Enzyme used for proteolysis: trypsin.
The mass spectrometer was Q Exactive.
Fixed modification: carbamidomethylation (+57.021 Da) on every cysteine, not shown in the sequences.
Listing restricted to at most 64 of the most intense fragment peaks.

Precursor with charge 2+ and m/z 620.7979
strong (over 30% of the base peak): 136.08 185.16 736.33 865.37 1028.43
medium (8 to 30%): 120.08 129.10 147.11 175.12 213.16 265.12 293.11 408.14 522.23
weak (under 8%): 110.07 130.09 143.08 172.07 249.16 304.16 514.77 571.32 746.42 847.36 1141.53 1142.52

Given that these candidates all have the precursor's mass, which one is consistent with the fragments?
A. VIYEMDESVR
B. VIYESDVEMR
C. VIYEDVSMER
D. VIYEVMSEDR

Choice C, VIYEDVSMER. The number of matched b and y ions is 6 for A, 6 for B, 8 for C and 6 for D.

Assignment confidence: almost certain
Fragment ions: 175.12 y1, 304.16 y2, 522.23 y4, 736.33 y6, 865.37 y7, 1028.43 y8, 1141.53 y9, 213.16 b2, 847.36 y7-H2O, 185.16 a2, 265.12 int YE-CO, 293.11 int YE, 408.14 int YED, 136.08 imm Y